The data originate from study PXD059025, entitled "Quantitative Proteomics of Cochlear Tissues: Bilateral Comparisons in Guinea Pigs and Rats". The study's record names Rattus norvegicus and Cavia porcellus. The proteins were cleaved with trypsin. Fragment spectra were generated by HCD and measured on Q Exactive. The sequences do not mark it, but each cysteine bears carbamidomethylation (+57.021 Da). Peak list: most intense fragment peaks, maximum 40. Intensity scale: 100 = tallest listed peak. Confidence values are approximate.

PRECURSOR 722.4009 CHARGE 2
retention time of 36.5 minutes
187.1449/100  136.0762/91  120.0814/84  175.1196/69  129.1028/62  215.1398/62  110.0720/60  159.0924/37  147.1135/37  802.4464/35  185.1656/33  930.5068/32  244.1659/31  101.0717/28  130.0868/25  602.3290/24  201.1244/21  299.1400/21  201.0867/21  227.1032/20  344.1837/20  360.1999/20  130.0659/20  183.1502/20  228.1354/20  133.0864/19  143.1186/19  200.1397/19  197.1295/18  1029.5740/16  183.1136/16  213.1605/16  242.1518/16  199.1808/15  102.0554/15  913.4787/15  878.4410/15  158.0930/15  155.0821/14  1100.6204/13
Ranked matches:
* TLEAVQSLLEQGR, probability 99%
Modified residues: none | Formula: C61H106N18O22 | Theoretical neutral mass: 1442.7729 Da | Mass error: +9.9 ppm | Matched intensity: 39% | Bond coverage: 8 of 12 | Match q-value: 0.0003 | Protein: Fatty acid synthase (FASN, H0UY83) | Position in protein: 418-430 | Order not fixed by the main ion series: T1-L2, S7-L8, L9-E10, Q11-G12
Explained peaks:
  101.0717 immonium Q
  102.0554 immonium E
  158.0930 y1-NH3
  175.1196 y1
  187.1449 a2
  197.1295 b2-H2O
  215.1398 b2
  344.1837 b3
  360.1999 y3
  602.3290 y5
  802.4464 y7
  913.4787 y8-NH3
  930.5068 y8
  1029.5740 y9
  1100.6204 y10